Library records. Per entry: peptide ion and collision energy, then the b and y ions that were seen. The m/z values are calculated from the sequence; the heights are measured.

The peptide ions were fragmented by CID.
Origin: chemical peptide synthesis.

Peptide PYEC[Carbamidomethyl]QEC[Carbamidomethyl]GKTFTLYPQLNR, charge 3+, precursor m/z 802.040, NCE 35
627.250 = 100 b10²⁺, 627.357 = 100 y5, 790.421 = 55 y6
1072.499 = 31 y17²⁺, 889.382 = 23 b14²⁺, 1004.552 = 22 y8
903.505 = 19 y7, 1007.977 = 16 y16²⁺, 1152.445 = 13 b9
967.328 = 10 b7, 1154.030 = 9 y18²⁺, 807.298 = 9 b6
678.255 = 8 b5, 1151.621 = 8 y9, 1252.668 = 6 y10
751.308 = 6 b12²⁺, 390.166 = 6 b3, 719.396 = 5 y12²⁺
1253.493 = 5 b10, 700.784 = 5 b11²⁺, 1024.350 = 4 b8
550.197 = 4 b4, 927.962 = 4 y15²⁺, 863.933 = 4 y14²⁺
314.182 = 3 y5²⁺, 530.305 = 3 y4, 937.908 = 2 b15²⁺
261.123 = 2 b2, 395.714 = 2 y6²⁺, 402.246 = 2 y3
1400.561 = 2 b11, 690.885 = 1 y11²⁺, 626.838 = 1 y10²⁺
1777.756 = 1 b14, 576.314 = 1 y9²⁺, 576.726 = 1 b9²⁺
289.162 = 1 y2, 1614.693 = 1 b13, 1501.609 = 1 b12
502.780 = 1 y8²⁺, 1001.937 = 1 b16²⁺, 1597.816 = 1 y13
1437.785 = 1 y12, 1380.763 = 1 y11, 452.256 = 1 y7²⁺
265.656 = 1 y4²⁺, 799.411 = 1 y13²⁺

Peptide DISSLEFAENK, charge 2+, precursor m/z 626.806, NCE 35
1024.495 = 100 y9, 737.346 = 59 y6, 608.304 = 54 y5
937.463 = 24 y8, 863.415 = 24 b8, 461.235 = 22 y4
645.309 = 19 b6, 850.430 = 19 y7, 229.118 = 17 b2
390.198 = 17 y3, 792.377 = 16 b7, 512.751 = 16 y9²⁺
516.266 = 15 b5, 992.457 = 15 b9, 261.156 = 9 y2
316.150 = 7 b3, 1106.500 = 5 b10, 403.182 = 3 b4
569.293 = 2 y10²⁺, 469.235 = 1 y8²⁺, 369.177 = 1 y6²⁺
1137.579 = 1 y10

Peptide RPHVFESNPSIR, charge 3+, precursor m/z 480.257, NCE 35
472.288 = 100 y4, 593.304 = 95 y10²⁺, 254.161 = 70 b2
383.703 = 34 b6²⁺, 673.363 = 28 y6, 490.288 = 27 b4
236.648 = 24 y4²⁺, 391.220 = 22 b3, 319.182 = 19 b5²⁺
427.219 = 18 b7²⁺, 586.331 = 16 y5, 802.405 = 15 y7
949.474 = 12 y8, 766.399 = 10 b6, 637.357 = 9 b5
375.235 = 9 y3, 245.648 = 7 b4²⁺, 967.474 = 6 b8
524.775 = 5 y9²⁺, 853.432 = 4 b7, 175.119 = 3 y1
293.669 = 3 y5²⁺, 288.203 = 3 y2, 532.767 = 3 b9²⁺
337.185 = 3 y6²⁺, 401.706 = 3 y7²⁺, 576.283 = 3 b10²⁺
196.114 = 2 b3²⁺, 632.825 = 2 b11²⁺, 1048.542 = 1 y9
641.831 = 1 y11²⁺, 188.121 = 1 y3²⁺, 1151.559 = 1 b10

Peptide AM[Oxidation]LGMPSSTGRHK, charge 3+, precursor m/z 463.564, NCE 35
585.806 = 100 y11²⁺, 529.264 = 53 y10²⁺, 219.080 = 14 b2
435.233 = 11 y8²⁺, 520.226 = 11 b5, 332.164 = 9 b3
440.273 = 9 y3, 553.260 = 4 b11²⁺, 621.790 = 3 b12²⁺
500.753 = 2 y9²⁺, 659.324 = 2 y12²⁺, 389.185 = 1 b4
617.279 = 1 b6, 343.191 = 1 y6²⁺, 497.294 = 1 y4
284.172 = 1 y2, 147.113 = 1 y1, 598.342 = 1 y5
685.374 = 1 y6, 386.707 = 1 y7²⁺, 869.459 = 1 y8
249.151 = 1 y4²⁺, 704.311 = 1 b7, 772.406 = 1 y7
299.675 = 1 y5²⁺, 791.343 = 1 b8, 1105.513 = 1 b11
949.412 = 1 b10

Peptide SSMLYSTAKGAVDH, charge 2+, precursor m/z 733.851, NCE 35
885.442 = 100 y9, 1048.506 = 87 y10, 1311.625 = 59 b13
646.819 = 35 y12²⁺, 798.410 = 32 y8, 498.231 = 31 y5
1196.598 = 27 b12, 581.299 = 26 y11²⁺, 626.326 = 26 y6
697.363 = 26 y7, 524.757 = 20 y10²⁺, 1097.530 = 15 b11
419.196 = 13 b4, 271.104 = 12 y2, 1161.590 = 12 y11
582.259 = 11 b5, 306.112 = 10 b3, 370.172 = 7 y3
841.376 = 6 b8, 443.225 = 5 y9²⁺, 690.335 = 4 y13²⁺
441.209 = 4 y4, 1026.492 = 4 b10, 669.291 = 4 b6
969.471 = 2 b9, 770.339 = 2 b7, 1292.630 = 2 y12
549.268 = 2 b11²⁺, 656.316 = 2 b13²⁺, 485.239 = 1 b9²⁺
399.709 = 1 y8²⁺, 349.185 = 1 y7²⁺

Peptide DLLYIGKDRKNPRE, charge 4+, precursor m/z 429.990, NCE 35
496.948 = 100 y12³⁺, 459.253 = 18 y11³⁺, 459.750 = 18 b8²⁺
201.111 = 11 y3²⁺, 229.118 = 5 b2, 401.214 = 1 y3
401.568 = 1 b10³⁺, 404.898 = 1 y10³⁺, 534.642 = 1 y13³⁺
606.844 = 1 y10²⁺, 537.801 = 1 b9²⁺, 550.302 = 1 y9²⁺
523.967 = 1 b13³⁺, 342.202 = 1 b3, 402.237 = 1 b7²⁺
367.204 = 1 y9³⁺, 267.156 = 1 y6³⁺, 400.230 = 1 y6²⁺
457.744 = 1 y7²⁺, 688.376 = 1 y11²⁺, 515.257 = 1 y4
505.266 = 1 b4, 148.060 = 1 y1, 521.791 = 1 y8²⁺
258.132 = 1 y4²⁺, 305.498 = 1 y7³⁺, 918.493 = 1 b8
215.122 = 1 y5³⁺, 675.371 = 1 b6, 618.350 = 1 b5
322.180 = 1 y5²⁺, 358.870 = 1 b9³⁺, 439.582 = 1 b11³⁺
707.396 = 1 b12²⁺, 643.352 = 1 y5, 801.460 = 1 y13²⁺
304.162 = 1 y2, 785.447 = 1 b13²⁺, 1316.732 = 1 b11

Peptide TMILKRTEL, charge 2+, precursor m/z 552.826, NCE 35
487.279 = 100 b8²⁺, 436.782 = 74 y7²⁺, 759.472 = 49 y6
646.388 = 34 y5, 872.556 = 34 y7, 973.550 = 33 b8
233.095 = 30 b2, 518.293 = 29 y4, 346.180 = 23 b3
502.302 = 13 y8²⁺, 380.240 = 9 y6²⁺, 459.264 = 7 b4
743.460 = 6 b6, 323.698 = 4 y5²⁺, 844.507 = 3 b7
372.233 = 2 b6²⁺, 362.192 = 2 y3, 294.183 = 1 b5²⁺
587.359 = 1 b5, 261.145 = 1 y2, 1003.597 = 1 y8

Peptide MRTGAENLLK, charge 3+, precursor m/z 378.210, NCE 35
501.291 = 100 y9²⁺, 372.716 = 81 y7²⁺, 487.324 = 60 y4
323.652 = 45 b6²⁺, 259.131 = 34 b5²⁺, 493.758 = 33 b9²⁺
517.255 = 29 b5, 260.197 = 28 y2, 616.366 = 27 y5
437.216 = 26 b8²⁺, 147.113 = 21 y1, 446.218 = 21 b4
423.240 = 21 y8²⁺, 288.149 = 14 b2, 344.205 = 13 y6²⁺
646.298 = 11 b6, 244.166 = 10 y4²⁺, 308.687 = 8 y5²⁺
760.341 = 5 b7, 223.613 = 4 b4²⁺, 873.425 = 4 b8
687.404 = 4 y6, 389.197 = 2 b3, 744.425 = 1 y7
195.102 = 1 b3²⁺, 187.144 = 1 y3²⁺, 144.578 = 1 b2²⁺
845.473 = 1 y8

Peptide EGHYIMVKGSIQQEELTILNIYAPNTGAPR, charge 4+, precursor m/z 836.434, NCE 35
946.474 = 100 y9, 712.374 = 81 y7, 783.411 = 63 y8
799.754 = 58 b21³⁺, 1024.522 = 50 b28³⁺, 854.109 = 41 b22³⁺
877.788 = 37 b23³⁺, 910.139 = 37 b24³⁺, 1173.601 = 36 y11
800.893 = 36 b14²⁺, 1142.586 = 34 b20²⁺, 762.060 = 33 b20³⁺
724.045 = 29 b19³⁺, 1199.128 = 29 b21²⁺, 1085.564 = 27 b19²⁺
871.473 = 24 y24³⁺, 871.975 = 24 y16²⁺, 587.304 = 23 y11²⁺
643.846 = 19 y12²⁺, 648.656 = 19 b17³⁺, 686.351 = 19 b18³⁺
700.388 = 16 y13²⁺, 731.318 = 16 b6, 1286.685 = 15 y12
615.321 = 14 y6, 1316.178 = 14 b23²⁺, 1029.022 = 13 b18²⁺
1007.202 = 11 y27³⁺, 958.482 = 11 b8, 608.313 = 11 b11²⁺
392.209 = 9 y8²⁺, 736.372 = 9 b13²⁺, 1064.555 = 9 y19²⁺
501.278 = 9 y5, 272.172 = 9 y2, 672.342 = 8 b12²⁺
405.878 = 8 b11³⁺, 972.480 = 7 b17²⁺, 865.414 = 7 b15²⁺
577.279 = 7 b15³⁺, 473.741 = 7 y9²⁺, 921.956 = 7 b16²⁺
1000.526 = 6 y18²⁺, 1000.843 = 6 b27³⁺, 830.387 = 6 b7
1059.558 = 6 y10, 356.690 = 6 y7²⁺, 1215.619 = 6 b11
936.497 = 6 y17²⁺, 1056.873 = 6 b29³⁺, 487.194 = 6 b4
1421.726 = 6 b25²⁺, 600.278 = 5 b5, 1052.889 = 5 y28³⁺
1102.535 = 4 b10, 1364.704 = 4 b24²⁺, 448.564 = 4 b12³⁺
324.130 = 4 b3, 491.250 = 3 b13³⁺, 1015.503 = 3 b9
400.230 = 3 y4, 534.264 = 3 b14³⁺, 343.209 = 3 y3
308.164 = 2 y6²⁺, 508.255 = 2 b9²⁺, 1399.769 = 2 y13
1306.706 = 2 y24²⁺, 1257.172 = 1 y23²⁺, 1500.760 = 1 b27²⁺
1500.817 = 1 y14, 1343.678 = 1 b12, 530.283 = 1 y10²⁺
368.183 = 1 b10³⁺, 251.143 = 1 y5²⁺, 1428.768 = 1 y26²⁺
244.100 = 1 b4²⁺